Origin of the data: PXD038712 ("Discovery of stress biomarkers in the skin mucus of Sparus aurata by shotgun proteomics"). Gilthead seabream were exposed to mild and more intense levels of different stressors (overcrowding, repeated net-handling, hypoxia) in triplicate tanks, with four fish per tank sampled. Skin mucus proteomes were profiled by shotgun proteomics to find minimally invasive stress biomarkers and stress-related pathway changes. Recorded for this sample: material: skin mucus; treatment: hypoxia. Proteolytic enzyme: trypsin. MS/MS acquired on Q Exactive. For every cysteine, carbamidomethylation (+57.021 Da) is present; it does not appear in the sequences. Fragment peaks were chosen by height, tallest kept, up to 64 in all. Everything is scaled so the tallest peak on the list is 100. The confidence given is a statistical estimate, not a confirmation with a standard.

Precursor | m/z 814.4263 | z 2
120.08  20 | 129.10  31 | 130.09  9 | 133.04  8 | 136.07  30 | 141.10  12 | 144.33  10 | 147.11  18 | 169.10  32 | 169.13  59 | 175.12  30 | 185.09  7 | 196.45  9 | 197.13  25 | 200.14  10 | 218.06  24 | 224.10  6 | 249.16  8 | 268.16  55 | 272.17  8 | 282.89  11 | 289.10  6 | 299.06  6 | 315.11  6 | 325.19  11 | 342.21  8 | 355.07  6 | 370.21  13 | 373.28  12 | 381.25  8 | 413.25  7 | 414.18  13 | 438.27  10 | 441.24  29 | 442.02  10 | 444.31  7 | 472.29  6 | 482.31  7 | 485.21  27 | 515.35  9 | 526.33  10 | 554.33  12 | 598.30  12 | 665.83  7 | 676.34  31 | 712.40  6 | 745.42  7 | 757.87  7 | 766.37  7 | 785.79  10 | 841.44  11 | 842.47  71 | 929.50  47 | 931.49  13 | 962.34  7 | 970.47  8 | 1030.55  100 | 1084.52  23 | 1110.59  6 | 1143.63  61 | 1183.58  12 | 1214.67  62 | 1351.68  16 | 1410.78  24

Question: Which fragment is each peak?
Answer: 136.07 (immonium Y) | 175.12 (y1) | 249.16 (a2) | 272.17 (y2) | 482.31 (y4) | 676.34 (y12++) | 712.40 (y6) | 757.87 (y13++) | 841.44 (y7) | 970.47 (y8) | 1084.52 (y9) | 1183.58 (y10) | 1351.68 (y12)

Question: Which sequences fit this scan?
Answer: LYPAVNEEETPLPR
Probability correct: 90%
Other contenders: nothing close

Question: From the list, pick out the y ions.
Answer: y1, y2, y4, y6, y7, y8, y9, y10, y12 and y13.

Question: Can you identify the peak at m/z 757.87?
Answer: The peak at m/z 757.87 is assigned to y13++, which represents the last 13 residues (YPAVNEEETPLPR), charge 2+.

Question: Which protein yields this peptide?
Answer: RAN binding protein 10 (RANBP10, A0A671UW43), residues 71 to 84.